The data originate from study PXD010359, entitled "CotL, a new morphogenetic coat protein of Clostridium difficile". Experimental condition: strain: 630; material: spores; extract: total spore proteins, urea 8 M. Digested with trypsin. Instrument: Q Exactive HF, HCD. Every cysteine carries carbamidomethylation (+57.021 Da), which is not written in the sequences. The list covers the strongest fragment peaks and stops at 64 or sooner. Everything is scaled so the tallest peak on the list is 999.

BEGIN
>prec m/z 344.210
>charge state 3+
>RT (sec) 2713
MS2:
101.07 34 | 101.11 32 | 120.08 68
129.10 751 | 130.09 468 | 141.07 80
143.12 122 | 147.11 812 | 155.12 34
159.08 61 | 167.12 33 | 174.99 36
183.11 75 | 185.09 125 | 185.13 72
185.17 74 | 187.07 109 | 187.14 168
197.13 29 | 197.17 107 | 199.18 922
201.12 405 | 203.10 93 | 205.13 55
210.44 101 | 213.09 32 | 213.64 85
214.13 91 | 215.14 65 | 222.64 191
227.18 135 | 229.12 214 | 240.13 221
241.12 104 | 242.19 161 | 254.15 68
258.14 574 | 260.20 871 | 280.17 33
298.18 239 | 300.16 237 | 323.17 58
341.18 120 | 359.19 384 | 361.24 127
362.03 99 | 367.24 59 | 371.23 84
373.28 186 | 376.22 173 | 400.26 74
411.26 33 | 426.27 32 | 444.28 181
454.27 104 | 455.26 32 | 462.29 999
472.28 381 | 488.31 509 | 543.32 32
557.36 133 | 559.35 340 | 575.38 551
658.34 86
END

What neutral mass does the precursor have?
Taking the proton mass 1.00728 off the m/z and then multiplying by 3 gives 1029.608 Da.

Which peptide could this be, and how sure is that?
KETIADIIK
Match confidence: near certain

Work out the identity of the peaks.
[(147.11, "y1"), (260.20, "y2"), (373.28, "y3"), (187.14, "y3^2+"), (488.31, "y4"), (559.35, "y5"), (258.14, "b2"), (359.19, "b3"), (472.28, "b4"), (543.32, "b5"), (658.34, "b6"), (129.10, "y1-18"), (130.09, "y1-17"), (242.19, "y2-18"), (240.13, "b2-18"), (241.12, "b2-17"), (341.18, "b3-18"), (454.27, "b4-18"), (101.11, "a1"), (444.28, "a4"), (159.08, "internal AD-28"), (185.13, "internal IA"), (187.07, "internal AD"), (197.13, "internal TI-18"), (199.18, "internal II-28"), (201.12, "internal DI-28"), (215.14, "internal TI"), (227.18, "internal II"), (229.12, "internal DI"), (300.16, "internal IAD")]

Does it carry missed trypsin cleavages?
Cleavage was missed after K1, for a total of 1.